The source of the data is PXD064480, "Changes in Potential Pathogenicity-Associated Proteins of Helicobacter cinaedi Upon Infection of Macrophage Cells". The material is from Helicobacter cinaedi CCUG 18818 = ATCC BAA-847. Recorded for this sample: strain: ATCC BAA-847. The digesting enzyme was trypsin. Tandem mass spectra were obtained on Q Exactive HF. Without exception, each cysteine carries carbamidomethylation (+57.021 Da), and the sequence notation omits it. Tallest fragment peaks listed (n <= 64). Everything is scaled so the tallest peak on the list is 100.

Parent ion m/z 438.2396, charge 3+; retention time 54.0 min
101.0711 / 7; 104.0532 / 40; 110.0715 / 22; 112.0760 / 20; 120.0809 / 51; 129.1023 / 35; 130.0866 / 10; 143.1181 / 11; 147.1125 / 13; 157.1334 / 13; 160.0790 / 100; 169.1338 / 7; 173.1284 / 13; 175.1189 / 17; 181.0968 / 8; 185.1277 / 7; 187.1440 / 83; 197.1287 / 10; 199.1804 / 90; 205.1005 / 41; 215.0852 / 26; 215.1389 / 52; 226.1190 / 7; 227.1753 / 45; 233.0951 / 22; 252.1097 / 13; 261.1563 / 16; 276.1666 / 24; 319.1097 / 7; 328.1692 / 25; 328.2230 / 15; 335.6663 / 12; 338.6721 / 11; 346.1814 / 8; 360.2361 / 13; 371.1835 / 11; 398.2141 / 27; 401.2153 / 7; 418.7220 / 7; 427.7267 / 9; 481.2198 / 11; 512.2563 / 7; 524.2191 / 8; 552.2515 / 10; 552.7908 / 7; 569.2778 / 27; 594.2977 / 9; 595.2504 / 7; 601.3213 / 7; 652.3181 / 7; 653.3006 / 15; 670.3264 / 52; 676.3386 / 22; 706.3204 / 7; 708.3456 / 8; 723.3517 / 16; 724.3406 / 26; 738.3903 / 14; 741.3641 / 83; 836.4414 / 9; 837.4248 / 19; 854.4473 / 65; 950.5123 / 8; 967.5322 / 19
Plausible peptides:
1. MTIILATGNHNK [99%]
Modified residues: none; Elemental formula: C56H97N17O17S; Monoisotopic mass: 1311.6969 Da; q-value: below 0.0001; Precursor neutral mass: 1311.697 Da
Peak assignments:
147.11  y_1
261.16  y_2
398.21  y_3
512.26  y_4
569.28  y_5
670.33  y_6
335.67  y_6^2
741.36  y_7
371.18  y_7^2
854.45  y_8
427.73  y_8^2
967.53  y_9
233.10  b_2
346.18  b_3
129.10  y_1-H2O
130.09  y_1-NH3
552.25  y_5-NH3
652.32  y_6-H2O
653.30  y_6-NH3
723.35  y_7-H2O
724.34  y_7-NH3
836.44  y_8-H2O
837.42  y_8-NH3
418.72  y_8-H2O^2
950.51  y_9-NH3
215.09  b_2-H2O
328.17  b_3-H2O
205.10  a_2
157.13  int. LA-CO
185.13  int. LA
187.14  int. TI-CO
197.13  int. TI-H2O
199.18  int. II-CO
215.14  int. TI
227.18  int. II
252.11  int. NH
328.22  int. TII
104.05  imm M
110.07  imm H